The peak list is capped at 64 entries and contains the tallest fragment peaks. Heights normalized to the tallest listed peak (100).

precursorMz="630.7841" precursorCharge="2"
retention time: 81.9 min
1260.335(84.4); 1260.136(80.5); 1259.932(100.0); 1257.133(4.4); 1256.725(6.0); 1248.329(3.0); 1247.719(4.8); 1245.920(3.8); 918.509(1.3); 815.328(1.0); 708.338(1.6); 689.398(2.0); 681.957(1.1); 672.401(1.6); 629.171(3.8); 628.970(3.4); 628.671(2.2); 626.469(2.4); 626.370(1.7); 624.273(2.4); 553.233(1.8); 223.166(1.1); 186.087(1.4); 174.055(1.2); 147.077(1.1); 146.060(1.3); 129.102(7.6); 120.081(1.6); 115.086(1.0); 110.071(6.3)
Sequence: GQFLDFSTM(ox)QA
Estimated probability: 90%
PTMs: oxidation on M9
Calculated monoisotopic mass: 1259.5492 Da
Backbone bonds with an ion: 3 of 10
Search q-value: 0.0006
Source protein: Protein PRRC2A (PRRC2A, P48634)
Measured neutral mass: 1259.554 Da
Fragment assignments: 120.081 [imm F] | 186.087 [b2] | 553.233 [y5] | 708.338 [b6] | 815.328 [y7]

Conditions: The material is from Homo sapiens. The sample: run type: fraction series; strain: SK-N-MC expressing HLA-A*02:01; material: cells; health: Ewing sarcoma; treatment: untreated; extract: HLA class I peptides (bb7.2 immunoprecipitation); fraction: 7. The workflow contained no protease digestion step. For these measurements the instrument was Orbitrap Fusion.